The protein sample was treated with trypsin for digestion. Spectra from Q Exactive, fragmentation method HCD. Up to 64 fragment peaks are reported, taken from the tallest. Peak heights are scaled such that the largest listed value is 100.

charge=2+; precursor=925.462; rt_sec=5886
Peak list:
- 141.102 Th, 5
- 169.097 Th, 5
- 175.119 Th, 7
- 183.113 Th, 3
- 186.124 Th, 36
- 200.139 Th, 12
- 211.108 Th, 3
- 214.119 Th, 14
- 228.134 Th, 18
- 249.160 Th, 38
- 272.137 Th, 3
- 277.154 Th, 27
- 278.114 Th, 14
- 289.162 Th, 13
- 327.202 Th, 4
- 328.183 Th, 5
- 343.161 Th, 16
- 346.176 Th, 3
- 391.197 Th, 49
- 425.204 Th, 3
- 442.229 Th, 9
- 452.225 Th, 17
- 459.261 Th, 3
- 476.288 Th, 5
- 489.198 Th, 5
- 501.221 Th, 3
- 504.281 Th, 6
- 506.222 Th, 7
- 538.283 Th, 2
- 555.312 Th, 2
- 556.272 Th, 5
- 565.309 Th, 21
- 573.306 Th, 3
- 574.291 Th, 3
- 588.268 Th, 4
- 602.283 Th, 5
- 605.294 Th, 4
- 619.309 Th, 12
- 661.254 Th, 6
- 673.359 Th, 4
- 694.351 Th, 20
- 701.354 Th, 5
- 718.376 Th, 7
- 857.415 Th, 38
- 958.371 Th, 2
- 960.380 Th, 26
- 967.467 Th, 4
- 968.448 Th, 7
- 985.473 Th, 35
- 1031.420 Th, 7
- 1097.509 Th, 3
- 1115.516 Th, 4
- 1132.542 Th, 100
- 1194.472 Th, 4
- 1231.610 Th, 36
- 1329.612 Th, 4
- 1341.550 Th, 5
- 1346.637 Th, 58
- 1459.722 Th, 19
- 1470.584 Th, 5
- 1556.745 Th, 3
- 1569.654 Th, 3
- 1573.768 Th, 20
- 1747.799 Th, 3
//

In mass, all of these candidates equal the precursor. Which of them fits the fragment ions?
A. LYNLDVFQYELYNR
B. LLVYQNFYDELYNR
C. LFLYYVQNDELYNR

Which one? A, LYNLDVFQYELYNR. Per candidate, the matched b and y ions number 17 for A, 5 for B and 5 for C.

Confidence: almost certain
Fragment ions:
- 175.119: y1
- 200.139: int. NL-CO
- 228.134: int. NL
- 249.160: a2
- 272.137: y2-NH3
- 277.154: b2
- 278.114: int. YN
- 289.162: y2
- 343.161: int. NLD
- 391.197: b3
- 442.229: int. NLDV
- 452.225: y3
- 476.288: a4
- 504.281: b4
- 506.222: int. YNLD
- 565.309: y4
- 602.283: b5-NH3
- 619.309: b5
- 694.351: y5
- 701.354: b6-NH3
- 718.376: b6
- 857.415: y6
- 967.467: y7-H2O
- 968.448: y7-NH3
- 985.473: y7
- 1115.516: y8-NH3
- 1132.542: y8
- 1231.610: y9
- 1329.612: y10-NH3
- 1346.637: y10
- 1459.722: y11
- 1556.745: y12-NH3
- 1573.768: y12